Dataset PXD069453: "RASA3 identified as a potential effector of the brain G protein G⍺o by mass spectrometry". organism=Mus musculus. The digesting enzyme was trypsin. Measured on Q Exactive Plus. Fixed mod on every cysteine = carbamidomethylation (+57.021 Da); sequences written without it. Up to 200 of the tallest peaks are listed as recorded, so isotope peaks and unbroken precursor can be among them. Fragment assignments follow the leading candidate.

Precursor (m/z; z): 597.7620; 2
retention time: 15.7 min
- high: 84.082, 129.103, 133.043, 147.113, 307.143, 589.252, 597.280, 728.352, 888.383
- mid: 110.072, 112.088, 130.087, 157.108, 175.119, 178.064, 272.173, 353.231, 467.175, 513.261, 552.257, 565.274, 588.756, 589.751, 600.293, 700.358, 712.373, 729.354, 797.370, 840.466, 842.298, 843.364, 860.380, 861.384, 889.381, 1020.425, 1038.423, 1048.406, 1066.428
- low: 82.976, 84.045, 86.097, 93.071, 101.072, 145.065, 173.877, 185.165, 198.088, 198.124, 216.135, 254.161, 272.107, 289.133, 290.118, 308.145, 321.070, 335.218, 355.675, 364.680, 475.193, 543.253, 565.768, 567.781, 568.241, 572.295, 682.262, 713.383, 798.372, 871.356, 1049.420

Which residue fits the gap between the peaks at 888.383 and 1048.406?
The residue mass of cysteine (C) with carbamidomethylation is 160.031, which matches the gap of 160.023.

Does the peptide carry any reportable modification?
No, none.

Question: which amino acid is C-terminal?
Residue: lysine (K).

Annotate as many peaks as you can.
147.113: y1
307.143: y2
467.175: y3
682.262: y5
842.298: y6
1038.423: y8
254.161: b2
353.231: b3
513.261: b4
600.293: b5
728.352: b6
364.680: b6^2
888.383: b7
1048.406: b8
129.103: y1-H2O
130.087: y1-NH3
289.133: y2-H2O
290.118: y2-NH3
335.218: b3-H2O
355.675: b6-H2O^2
871.356: b7-NH3
572.295: a5
700.358: a6
1020.425: a8
588.756: p-H2O^2
589.252: p-NH3^2
321.070: int(CC)
84.045: immonium Q-NH3
84.082: immonium K-NH3
101.072: immonium Q
112.088: immonium R-NH3
133.043: immonium C(cam)
308.145: y2 iso1
589.751: p-NH3^2 iso1
729.354: b6 iso1
889.381: b7 iso1

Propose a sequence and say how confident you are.
RPVCSQCCK
Assignment confidence: 99%

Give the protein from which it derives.
Protein spire homolog 1 (Spire1, Q52KF3), residues 458 to 466.